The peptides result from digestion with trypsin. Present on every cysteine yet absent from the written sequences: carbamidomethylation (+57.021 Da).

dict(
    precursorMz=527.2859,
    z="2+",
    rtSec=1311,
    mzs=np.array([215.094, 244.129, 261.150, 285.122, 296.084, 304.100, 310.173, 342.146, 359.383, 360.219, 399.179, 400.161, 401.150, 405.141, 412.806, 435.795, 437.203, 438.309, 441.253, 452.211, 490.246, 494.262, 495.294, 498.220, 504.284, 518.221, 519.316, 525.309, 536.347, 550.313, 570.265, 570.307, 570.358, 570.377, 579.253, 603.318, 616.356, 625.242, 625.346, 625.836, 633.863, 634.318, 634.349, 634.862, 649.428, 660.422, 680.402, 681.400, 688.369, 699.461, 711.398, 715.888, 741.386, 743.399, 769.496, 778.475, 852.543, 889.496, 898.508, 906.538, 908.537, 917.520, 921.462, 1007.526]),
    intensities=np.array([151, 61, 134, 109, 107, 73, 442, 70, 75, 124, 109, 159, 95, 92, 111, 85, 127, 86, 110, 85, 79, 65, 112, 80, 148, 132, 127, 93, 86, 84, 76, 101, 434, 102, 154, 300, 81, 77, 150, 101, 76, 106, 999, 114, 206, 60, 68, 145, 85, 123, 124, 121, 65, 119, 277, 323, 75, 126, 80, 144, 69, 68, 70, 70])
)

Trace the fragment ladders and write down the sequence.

The neutral mass of the precursor (m/z 527.2859, 2+) is 1052.557 Da.

y ladder as read from the C-terminus, with water plus a proton (19.018) as the base:
y2 310.173: +291.155 = tentatively K + Y, order unknown
y4 536.347: +226.174 = a gap consistent with L/I + L/I
y5 649.428: +113.081 = L/I
y6 778.475: +129.047 = E
y7 906.538: +128.063 = Q
From the last y ion up to MH+: 147.03 = M(+15.99)

b ladder (N-terminus first), start = proton (1.007):
b ion 405.141: +404.134 = residues left unassigned
b ion 518.221: +113.080 = L/I

The steps fix M[Oxidation]QEL(226.174 Da)(291.155 Da), where a mass stands for residues that they leave open. L is written for L/I.

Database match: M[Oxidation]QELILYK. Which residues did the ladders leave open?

- IL: calculated 226.168, observed 226.174
- YK: calculated 291.158, observed 291.155
Whole peptide: calculated 1052.558 Da, measured 1052.557.

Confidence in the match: almost certain
Identified fragments: 310.173 = y(2), 405.141 = b(3), 518.221 = b(4), 519.316 = y(4)-NH3, 536.347 = y(4), 649.428 = y(5), 680.402 = b(6)-CH4SO, 778.475 = y(6), 889.496 = y(7)-NH3, 906.538 = y(7)